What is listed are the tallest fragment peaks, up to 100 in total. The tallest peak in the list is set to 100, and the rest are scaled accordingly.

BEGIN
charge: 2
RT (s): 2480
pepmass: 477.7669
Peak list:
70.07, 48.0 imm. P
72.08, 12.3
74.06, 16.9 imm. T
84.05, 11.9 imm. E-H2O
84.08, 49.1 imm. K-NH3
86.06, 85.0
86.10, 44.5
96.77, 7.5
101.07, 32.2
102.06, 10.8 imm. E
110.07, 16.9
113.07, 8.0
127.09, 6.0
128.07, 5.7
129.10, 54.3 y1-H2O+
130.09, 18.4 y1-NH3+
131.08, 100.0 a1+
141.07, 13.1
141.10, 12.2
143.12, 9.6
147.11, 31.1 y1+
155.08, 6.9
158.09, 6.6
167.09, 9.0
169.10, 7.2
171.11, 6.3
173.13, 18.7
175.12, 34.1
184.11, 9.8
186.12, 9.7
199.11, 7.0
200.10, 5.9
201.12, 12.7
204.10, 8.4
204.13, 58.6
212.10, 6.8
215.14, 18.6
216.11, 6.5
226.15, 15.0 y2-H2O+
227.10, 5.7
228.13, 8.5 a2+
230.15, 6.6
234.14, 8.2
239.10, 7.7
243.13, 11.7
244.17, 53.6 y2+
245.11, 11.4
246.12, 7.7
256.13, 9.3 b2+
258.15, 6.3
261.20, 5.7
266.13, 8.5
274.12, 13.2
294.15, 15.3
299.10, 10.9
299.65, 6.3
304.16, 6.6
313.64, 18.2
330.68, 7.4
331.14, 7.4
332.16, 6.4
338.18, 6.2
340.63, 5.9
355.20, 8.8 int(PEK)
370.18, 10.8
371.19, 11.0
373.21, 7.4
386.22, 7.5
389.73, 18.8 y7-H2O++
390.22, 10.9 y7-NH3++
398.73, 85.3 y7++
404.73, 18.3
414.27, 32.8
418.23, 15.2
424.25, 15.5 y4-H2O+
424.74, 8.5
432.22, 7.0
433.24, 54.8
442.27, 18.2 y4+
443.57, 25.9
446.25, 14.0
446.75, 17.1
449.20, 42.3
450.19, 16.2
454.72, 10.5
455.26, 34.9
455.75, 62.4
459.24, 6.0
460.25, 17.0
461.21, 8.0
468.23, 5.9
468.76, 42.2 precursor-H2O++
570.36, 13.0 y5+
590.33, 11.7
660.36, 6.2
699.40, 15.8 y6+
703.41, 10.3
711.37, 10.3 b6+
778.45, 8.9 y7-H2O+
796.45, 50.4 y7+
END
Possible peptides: {"[Carbamidomethyl]-TPEKPTPK": "probable"}
Calculated monoisotopic mass: 953.5182 Da
Error: +1.1 ppm
Bond coverage: 6 of 7
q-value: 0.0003

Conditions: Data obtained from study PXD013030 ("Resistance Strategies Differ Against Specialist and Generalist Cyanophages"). Experimental condition: organism: Synechococcus; treatment: cyanophage infection. Protein cleavage by trypsin. Run on Q Exactive, fragmented with HCD.